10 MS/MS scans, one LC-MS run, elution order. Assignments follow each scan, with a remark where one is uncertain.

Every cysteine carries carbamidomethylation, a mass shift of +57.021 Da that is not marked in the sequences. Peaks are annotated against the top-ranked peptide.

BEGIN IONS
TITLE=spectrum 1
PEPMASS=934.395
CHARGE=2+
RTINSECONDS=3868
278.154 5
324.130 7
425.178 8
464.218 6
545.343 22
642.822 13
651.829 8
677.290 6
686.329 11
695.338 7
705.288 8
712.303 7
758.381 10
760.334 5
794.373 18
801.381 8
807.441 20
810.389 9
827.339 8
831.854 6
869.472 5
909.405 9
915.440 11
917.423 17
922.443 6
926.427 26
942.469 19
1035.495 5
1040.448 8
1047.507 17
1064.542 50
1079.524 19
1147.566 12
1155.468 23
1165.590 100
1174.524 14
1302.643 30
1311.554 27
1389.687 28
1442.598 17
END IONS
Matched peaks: 278.154 = y(2) +MK; 464.218 = y(4) +AD; 794.373 = y(8); 909.405 = y(9) +D; 1040.448 = y(10) +M; 1155.468 = y(11) +D; 1311.554 = y(13) +GV; 1442.598 = y(14) +M; 324.130 = b(3) +GEH; 425.178 = b(4) +T; 712.303 = b(7) +MGV; 827.339 = b(8) +D; 831.854 = y(16)-18^2
Interpretation: GEHTMGVDMDSGSVADMK isolated at M+1 (confidence 99%)
Share of listed intensity explained: 23%; Protein match: CCT-beta (BN1205_103530, A0A125YLE5); Organism: Toxoplasma gondii; Measured neutral mass: 1866.775 Da (M+1 peak); Order not shown by the fragments: G1-H3, G6-V7, S11-V14, A15-D16, M17-K18

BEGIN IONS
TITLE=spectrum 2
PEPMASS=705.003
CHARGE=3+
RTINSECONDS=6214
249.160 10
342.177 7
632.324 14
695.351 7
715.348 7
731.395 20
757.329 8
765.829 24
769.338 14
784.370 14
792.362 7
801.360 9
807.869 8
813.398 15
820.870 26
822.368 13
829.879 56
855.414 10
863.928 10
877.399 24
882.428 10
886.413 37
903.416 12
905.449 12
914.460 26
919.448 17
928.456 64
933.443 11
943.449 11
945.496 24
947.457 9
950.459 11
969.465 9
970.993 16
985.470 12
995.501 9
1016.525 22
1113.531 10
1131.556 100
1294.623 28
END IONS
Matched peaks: nothing assigned
Interpretation: unknown
Measured neutral mass: 2111.987 Da

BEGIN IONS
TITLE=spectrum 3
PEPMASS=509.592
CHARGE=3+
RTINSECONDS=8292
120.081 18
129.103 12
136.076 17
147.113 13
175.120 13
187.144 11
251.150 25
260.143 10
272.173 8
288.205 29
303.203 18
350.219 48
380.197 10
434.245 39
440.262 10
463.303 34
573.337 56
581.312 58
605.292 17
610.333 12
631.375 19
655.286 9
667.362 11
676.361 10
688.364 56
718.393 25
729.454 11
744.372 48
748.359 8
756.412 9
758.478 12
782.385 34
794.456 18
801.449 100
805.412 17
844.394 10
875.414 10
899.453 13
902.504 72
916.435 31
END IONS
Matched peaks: 147.113 = y(1) +K; 303.203 = y(3) +GV; 434.245 = y(4) +M; 581.312 = y(5) +F; 744.372 = y(6) +Y; 916.435 = y(8) +GD; 251.150 = b(2) +LH; 350.219 = b(3) +V; 463.303 = b(4) +L; 610.333 = b(5) +M[Oxidation]; 667.362 = b(6) +G; 782.385 = b(7) +D; 129.103 = y(1)-18; 718.393 = b(7)-64; 120.081 = F immonium; 136.076 = Y immonium
Interpretation: LHVLM[Oxidation]GDYFMGVK isolated at M+1 (confidence 99%)
Share of listed intensity explained: 45%; Protein match: Eukaryotic translation initiation factor 3 subunit L (BN1205_020700, B9PFX5); Organism: Toxoplasma gondii; Measured neutral mass: 1525.754 Da (M+1 peak); Order not shown by the fragments: L1-H2, G11-V12

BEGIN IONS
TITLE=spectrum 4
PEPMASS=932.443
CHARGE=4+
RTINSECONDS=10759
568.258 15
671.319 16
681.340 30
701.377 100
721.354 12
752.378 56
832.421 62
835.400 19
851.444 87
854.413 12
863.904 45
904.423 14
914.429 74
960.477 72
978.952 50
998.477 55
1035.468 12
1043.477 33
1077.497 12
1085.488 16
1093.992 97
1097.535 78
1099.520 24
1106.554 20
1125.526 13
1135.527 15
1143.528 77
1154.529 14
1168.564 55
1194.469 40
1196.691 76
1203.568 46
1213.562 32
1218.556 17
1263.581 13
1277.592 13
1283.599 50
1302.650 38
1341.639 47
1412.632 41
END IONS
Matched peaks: 701.377 = y(6); 832.421 = y(7) +M; 960.477 = y(8) +Q; 1097.535 = y(9) +H; 1168.564 = y(10) +A; 1283.599 = y(11) +D; 1412.632 = y(12) +E; 835.400 = y(15)^2 +GSL; 863.904 = y(16)^2 +G; 914.429 = y(17)^2 +T; 978.952 = y(18)^2 +E; 1043.477 = y(19)^2 +E; 1093.992 = y(20)^2 +T; 1143.528 = y(21)^2 +V; 568.258 = b(5); 681.340 = b(6) +I; 752.378 = b(7) +A; 851.444 = b(8) +V; 998.477 = b(9) +M[Oxidation]; 1099.520 = b(10) +T; 1213.562 = b(12) +GG; 1341.639 = b(13) +Q; 671.319 = b(13)^2; 1085.488 = y(20)-17^2
Interpretation: AMLHDIAVM[Oxidation]TGGQVVTEETGGSLEDAHQMPQMLGR isolated at M+1 (confidence 99%)
Share of listed intensity explained: 77%; Protein match: Heat shock protein 60 (BN1205_004250, B9PPQ1); Organism: Toxoplasma gondii; Measured neutral mass: 3725.743 Da (M+1 peak); Order not shown by the fragments: A1-D5, G21-L23, P30-R35

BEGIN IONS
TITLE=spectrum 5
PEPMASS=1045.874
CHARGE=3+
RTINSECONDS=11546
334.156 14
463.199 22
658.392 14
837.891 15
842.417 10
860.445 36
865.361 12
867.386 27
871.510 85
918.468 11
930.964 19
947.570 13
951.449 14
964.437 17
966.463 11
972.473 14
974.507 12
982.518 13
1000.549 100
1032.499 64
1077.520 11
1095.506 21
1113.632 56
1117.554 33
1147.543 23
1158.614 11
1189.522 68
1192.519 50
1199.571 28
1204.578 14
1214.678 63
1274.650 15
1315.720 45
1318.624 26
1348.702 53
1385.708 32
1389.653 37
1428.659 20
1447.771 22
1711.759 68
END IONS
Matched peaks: 871.510 = y(9); 1000.549 = y(10) +E; 1113.632 = y(11) +L; 1214.678 = y(12) +T; 1315.720 = y(13) +T; 930.964 = y(18)^2; 1158.614 = y(22)^2; 918.468 = b(11); 1274.650 = b(14) +IKD; 982.518 = y(10)-18
Interpretation: GSSSSGLTAAVIKDPATM[Oxidation]ETTLEGGALVLADR isolated at M+1 (confidence 90%)
Share of listed intensity explained: 34%; Protein match: DNA helicase (BN1205_060010, V4ZAT4); Organism: Toxoplasma gondii; Measured neutral mass: 3134.600 Da (M+1 peak); Order not shown by the fragments: G1-A10, I12-D14, P15-E19, G24-R32

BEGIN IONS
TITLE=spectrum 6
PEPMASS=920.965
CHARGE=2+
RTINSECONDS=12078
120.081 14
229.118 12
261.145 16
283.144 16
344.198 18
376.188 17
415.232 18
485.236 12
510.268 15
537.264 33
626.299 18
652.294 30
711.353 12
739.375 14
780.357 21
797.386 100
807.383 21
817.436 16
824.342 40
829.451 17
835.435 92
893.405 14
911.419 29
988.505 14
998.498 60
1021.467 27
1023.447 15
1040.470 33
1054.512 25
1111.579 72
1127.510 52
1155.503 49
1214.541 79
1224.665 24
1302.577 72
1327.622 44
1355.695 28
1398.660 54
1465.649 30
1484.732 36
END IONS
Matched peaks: 652.294 = y(5); 824.342 = y(7) +GD; 1127.510 = y(10) +GFV; 1214.541 = y(11) +S; 1327.622 = y(12) +I; 1398.660 = y(13) +A; 344.198 = b(3) +VPF; 415.232 = internal PFVA; 120.081 = F immonium
Interpretation: VPFVAISGFVGDNM[Dioxidation]VEK (confidence 40%)
Measured neutral mass: 1839.915 Da

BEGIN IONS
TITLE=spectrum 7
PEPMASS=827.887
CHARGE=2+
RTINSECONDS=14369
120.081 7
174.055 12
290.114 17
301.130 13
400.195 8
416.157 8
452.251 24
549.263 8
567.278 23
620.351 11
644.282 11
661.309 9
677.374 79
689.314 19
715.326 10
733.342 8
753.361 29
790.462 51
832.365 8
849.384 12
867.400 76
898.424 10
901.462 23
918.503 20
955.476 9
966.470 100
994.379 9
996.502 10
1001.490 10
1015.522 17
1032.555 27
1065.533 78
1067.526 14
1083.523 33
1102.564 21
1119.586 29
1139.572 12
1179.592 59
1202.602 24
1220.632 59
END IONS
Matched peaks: 452.251 = y(4); 567.278 = y(5) +D; 753.361 = y(6) +W; 867.400 = y(7) +N; 966.470 = y(8) +V; 1065.533 = y(9) +V; 1179.592 = y(10) +N; 290.114 = b(2) +AW[Dioxidation]; 549.263 = y(5)-18; 849.384 = y(7)-18; 301.130 = internal WN; 400.195 = internal WNV; 416.157 = internal NWD; 120.081 = F immonium
Interpretation: AW[Dioxidation]WNVVNWDFASK (confidence 85%)
Share of listed intensity explained: 46%; Protein match: Superoxide dismutase (BN1205_101410, A0A0F7V5R2); Organism: Toxoplasma gondii; Measured neutral mass: 1653.759 Da; Order not shown by the fragments: A1-W2, F10-K13

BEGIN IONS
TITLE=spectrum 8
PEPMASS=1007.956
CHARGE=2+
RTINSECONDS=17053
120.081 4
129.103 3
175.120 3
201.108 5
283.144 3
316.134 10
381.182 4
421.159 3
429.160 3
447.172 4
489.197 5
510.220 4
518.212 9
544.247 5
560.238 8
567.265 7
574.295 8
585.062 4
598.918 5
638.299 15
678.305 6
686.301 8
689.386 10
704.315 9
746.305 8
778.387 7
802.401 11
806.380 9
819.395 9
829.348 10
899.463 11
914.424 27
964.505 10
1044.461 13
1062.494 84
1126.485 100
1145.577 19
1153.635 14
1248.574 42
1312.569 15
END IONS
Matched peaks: 381.182 = y(3) +M[Oxidation]SK; 567.265 = y(4) +W; 638.299 = y(5) +A; 914.424 = y(7) +FE; 1126.485 = y(9) +PD; 1312.569 = y(10) +W; 129.103 = y(1)-18; 1062.494 = y(9)-64; 1248.574 = y(10)-64; 316.134 = internal PMS; 421.159 = internal MSMA; 447.172 = internal PMSM; 489.197 = internal PDFE; 518.212 = internal PMSMA; 560.238 = internal PDFEA; 120.081 = F immonium
Interpretation: ALPMSMAWPDFEAWM[Oxidation]SK isolated at M+1 (confidence 90%)
Share of listed intensity explained: 64%; Protein match: Calmodulin (BN1205_016670, A0A0F7UZ05); Organism: Toxoplasma gondii; Measured neutral mass: 2013.897 Da (M+1 peak); Order not shown by the fragments: A1-A7, P9-D10, F11-E12, M15-K17

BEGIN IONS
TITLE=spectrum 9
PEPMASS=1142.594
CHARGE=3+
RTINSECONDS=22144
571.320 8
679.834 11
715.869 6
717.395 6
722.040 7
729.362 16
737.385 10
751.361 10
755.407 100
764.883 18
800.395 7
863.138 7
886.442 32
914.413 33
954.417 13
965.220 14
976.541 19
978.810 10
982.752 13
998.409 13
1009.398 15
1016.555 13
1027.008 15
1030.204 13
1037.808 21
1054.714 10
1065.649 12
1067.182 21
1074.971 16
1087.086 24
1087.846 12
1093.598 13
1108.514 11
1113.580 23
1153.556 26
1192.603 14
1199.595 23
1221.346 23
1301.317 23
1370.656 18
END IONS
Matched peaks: 571.320 = y(5); 755.407 = y(7) +PS; 886.442 = y(8) +M; 1113.580 = y(10) +NL; 1370.656 = y(12) +EQ; 679.834 = b(13)^2; 729.362 = b(14)^2 +V; 764.883 = b(15)^2 +A; 800.395 = b(16)^2 +A; 737.385 = y(7)-18
Interpretation: VTAVCTMGRDPVAVAAVELLEQNLMPSPGELR isolated at M+2 (confidence 90%)
Share of listed intensity explained: 35%; Protein match: Pyridine nucleotide-disulfide oxidoreductase domain-containing protein (BN1205_040660, B6KNZ3); Organism: Toxoplasma gondii; Measured neutral mass: 3424.760 Da (M+2 peak); Order not shown by the fragments: V1-A13, V17-L20, E21-Q22, N23-L24, P26-S27, P28-R32

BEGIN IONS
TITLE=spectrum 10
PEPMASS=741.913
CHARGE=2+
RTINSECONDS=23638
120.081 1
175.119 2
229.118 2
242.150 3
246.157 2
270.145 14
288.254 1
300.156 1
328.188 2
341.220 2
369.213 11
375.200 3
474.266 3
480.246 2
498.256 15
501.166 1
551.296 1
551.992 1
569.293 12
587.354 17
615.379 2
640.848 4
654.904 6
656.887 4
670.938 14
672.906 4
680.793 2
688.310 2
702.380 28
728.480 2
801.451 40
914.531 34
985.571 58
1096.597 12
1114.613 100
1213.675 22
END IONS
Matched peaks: 175.119 = y(1) +R; 246.157 = y(2) +A; 375.200 = y(3) +E; 474.266 = y(4) +V; 587.354 = y(5) +L; 702.380 = y(6) +D; 801.451 = y(7) +V; 914.531 = y(8) +L; 985.571 = y(9) +A; 1114.613 = y(10) +E; 1213.675 = y(11) +V; 270.145 = b(2) +[Formyl]-QL; 369.213 = b(3) +V; 498.256 = b(4) +E; 569.293 = b(5) +A; 1096.597 = y(10)-18; 480.246 = b(4)-18; 242.150 = a(2); 341.220 = a(3); 229.118 = internal VE; 300.156 = internal VEA; 328.188 = internal LVD
Interpretation: [Formyl]-QLVEALVDLVEAR (confidence 90%)
Share of listed intensity explained: 89%; Protein match: Pyrophosphate--fructose 6-phosphate 1-phosphotransferase (BN1205_067980, B9Q857); Organism: Toxoplasma gondii; Measured neutral mass: 1481.811 Da; Order not shown by the fragments: Q1-L2

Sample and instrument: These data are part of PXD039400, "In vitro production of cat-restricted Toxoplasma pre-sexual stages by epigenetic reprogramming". Organisms in this study: Homo sapiens and Toxoplasma gondii RH. Conditions of this sample: strain: RH AP2XII-1 mAID / AP2XI-2 mAID; material: infected human foreskin fibroblast cells; genotype: AP2XII-1 and AP2XI-2 conditional double knockdown (auxin-inducible degron); treatment: indole-3-acetic acid (AP2 depletion); time: 48 h; medium: DMEM with 10% fetal bovine serum. The proteins had been digested by trypsin. Instrument | Q Exactive HF.